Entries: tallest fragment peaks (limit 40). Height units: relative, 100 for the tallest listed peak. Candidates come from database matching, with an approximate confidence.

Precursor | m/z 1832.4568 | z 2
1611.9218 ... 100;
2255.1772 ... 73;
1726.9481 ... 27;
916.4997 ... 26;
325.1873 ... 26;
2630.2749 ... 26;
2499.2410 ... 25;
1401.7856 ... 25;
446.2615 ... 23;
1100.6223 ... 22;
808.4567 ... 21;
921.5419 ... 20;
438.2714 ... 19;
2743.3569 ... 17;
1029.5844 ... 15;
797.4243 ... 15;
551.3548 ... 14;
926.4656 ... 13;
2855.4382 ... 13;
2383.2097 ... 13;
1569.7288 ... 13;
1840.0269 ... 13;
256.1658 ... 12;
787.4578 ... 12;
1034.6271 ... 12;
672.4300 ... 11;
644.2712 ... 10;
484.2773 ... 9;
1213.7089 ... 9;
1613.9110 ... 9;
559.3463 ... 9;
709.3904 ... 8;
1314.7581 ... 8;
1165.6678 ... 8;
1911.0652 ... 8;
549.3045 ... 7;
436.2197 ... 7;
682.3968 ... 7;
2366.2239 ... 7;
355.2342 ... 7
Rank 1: AIAVEPQVLLMDEPC(+57.02)SALDPISTLAIEDLIGELK
Conf.: 0.99
Modified residues: carbamidomethylation on C15
Calculated mass: 3662.9039 Da
Cleavages seen: 23 of 33
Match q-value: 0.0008
Protein match: Phosphate import ATP-binding protein PstB (pstB, A0ABY3Z2T0)
Species: Streptomyces rimosus
Measured neutral mass: 3662.899 Da
Order not shown by the fragments: A1-A3, P6-Q7, D12-E13, P14-S16, P20-I21, G31-K34
Peak labels: 256.1658 (b3) | 325.1873 (int. PQV) | 355.2342 (b4) | 438.2714 (int. PQVL) | 446.2615 (y4) | 484.2773 (b5) | 551.3548 (int. PQVLL) | 559.3463 (y5) | 644.2712 (int. PC(+57.02)SALD) | 672.4300 (y6) | 682.3968 (int. PQVLLM) | 709.3904 (b7) | 787.4578 (y7) | 808.4567 (b8) | 916.4997 (y8) | 921.5419 (b9) | 1029.5844 (y9) | 1034.6271 (b10) | 1100.6223 (y10) | 1165.6678 (b11) | 1213.7089 (y11) | 1314.7581 (y12) | 1401.7856 (y13) | 1611.9218 (y15) | 1726.9481 (y16) | 1840.0269 (y17) | 1911.0652 (y18) | 2255.1772 (y21) | 2366.2239 (y22-H2O) | 2499.2410 (y23) | 2630.2749 (y24)

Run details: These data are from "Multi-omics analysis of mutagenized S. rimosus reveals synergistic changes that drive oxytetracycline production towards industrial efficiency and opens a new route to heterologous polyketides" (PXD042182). The sample is from Streptomyces rimosus subsp. rimosus. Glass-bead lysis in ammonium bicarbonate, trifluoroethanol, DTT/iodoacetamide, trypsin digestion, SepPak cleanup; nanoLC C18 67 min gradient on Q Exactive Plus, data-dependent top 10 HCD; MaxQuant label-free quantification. Recorded for this sample: material: cells. Proteins were proteolysed with trypsin. Fragment m/z values are singly charged equivalents where a charge could be assigned, and as recorded otherwise.